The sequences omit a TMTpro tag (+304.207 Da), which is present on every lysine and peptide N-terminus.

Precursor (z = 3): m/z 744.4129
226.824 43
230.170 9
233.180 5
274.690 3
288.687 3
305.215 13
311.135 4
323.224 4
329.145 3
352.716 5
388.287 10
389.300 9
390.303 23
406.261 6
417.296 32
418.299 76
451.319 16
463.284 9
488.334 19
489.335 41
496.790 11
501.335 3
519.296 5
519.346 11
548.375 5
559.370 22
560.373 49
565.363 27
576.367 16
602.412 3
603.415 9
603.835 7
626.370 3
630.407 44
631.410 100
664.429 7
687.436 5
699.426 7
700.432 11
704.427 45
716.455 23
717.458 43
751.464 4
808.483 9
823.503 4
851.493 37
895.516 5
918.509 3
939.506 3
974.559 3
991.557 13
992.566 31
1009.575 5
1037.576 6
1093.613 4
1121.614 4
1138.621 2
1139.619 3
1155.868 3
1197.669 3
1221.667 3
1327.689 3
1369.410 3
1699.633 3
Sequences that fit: {"TGIQFWTTPSGSVNK": "99%"}
PTMs: only the fixed ones
Mass error: -3.3 ppm
Cleavages seen: 14 of 14
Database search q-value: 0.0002
Protein: Cell wall surface anchor family protein (Bd0705, Q6MPY3)
Location: 796-810
Taxon: Bdellovibrio bacteriovorus
Observed mass: 2230.217 Da
Stretches of unproven order: none
Fragment matches: 451.319: y1; 565.363: y2; 664.429: y3; 751.464: y4; 808.483: y5; 895.516: y6; 992.566: y7; 496.790: y7++; 1093.613: y8; 406.261: b1; 463.284: b2; 576.367: b3; 704.427: b4; 851.493: b5; 1037.576: b6; 1138.621: b7; 974.559: y7-H2O; 1221.667: b8-H2O; 548.375: a3; 823.503: a5; 1009.575: a6; 329.145: internal PSGS; 305.215: tag ion; 1139.619: b7 13C

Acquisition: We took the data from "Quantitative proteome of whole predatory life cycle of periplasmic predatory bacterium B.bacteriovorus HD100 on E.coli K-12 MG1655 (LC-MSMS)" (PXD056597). The biological source of the sample is Bdellovibrio bacteriovorus HD100. Sample details: strain: HD100 and K-12 MG1655; material: cell pellet; genotype: wild type; medium: Ca/HEPES buffer. Proteins were proteolysed with trypsin. Measurements were performed with Orbitrap Fusion Lumos as the instrument.